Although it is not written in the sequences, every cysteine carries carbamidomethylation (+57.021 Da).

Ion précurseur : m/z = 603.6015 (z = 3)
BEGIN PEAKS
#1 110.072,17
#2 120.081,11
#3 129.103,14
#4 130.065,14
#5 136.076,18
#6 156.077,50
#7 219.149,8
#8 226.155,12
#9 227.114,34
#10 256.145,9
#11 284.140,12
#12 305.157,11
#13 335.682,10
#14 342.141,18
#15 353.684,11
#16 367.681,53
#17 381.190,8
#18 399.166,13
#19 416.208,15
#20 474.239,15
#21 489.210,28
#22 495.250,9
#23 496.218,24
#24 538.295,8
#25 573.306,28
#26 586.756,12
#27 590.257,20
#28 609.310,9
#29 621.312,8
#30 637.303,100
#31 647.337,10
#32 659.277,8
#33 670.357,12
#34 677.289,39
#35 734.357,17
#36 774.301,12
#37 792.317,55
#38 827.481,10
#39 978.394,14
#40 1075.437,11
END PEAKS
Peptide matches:
  KPTM[Oxidation]YPPWDSTFDAH: high, 99%
Chemical formula: C83H113N19O25S | Theoretical neutral mass: 1807.7876 Da | Precursor mass error: -2.7 ppm | Cleavages seen: 12 of 14 | Source protein: Protein kinase C theta type (PRKCQ, Q04759) | Residues: 49-63 | Neutral mass: 1807.783 Da
Peak annotations:
imm(H): 110.072
imm(F): 120.081
imm(Y): 136.076
y1: 156.077
b2: 226.155
y2: 227.114
internal PW-CO: 256.145
internal PW: 284.140
y3: 342.141
b6++: 367.681
internal PPW: 381.190
internal PWD: 399.166
b7++: 416.208
b4: 474.239
y4: 489.210
internal PPWD: 496.218
b5-CH4SO: 573.306
y10++: 586.756
y5: 590.257
a5: 609.310
b5: 637.303
y6-H2O: 659.277
b6-CH4SO: 670.357
y6: 677.289
b6: 734.357
y7-H2O: 774.301
y7: 792.317
y8: 978.394

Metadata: The material is from Homo sapiens. How were the ions fragmented? By HCD.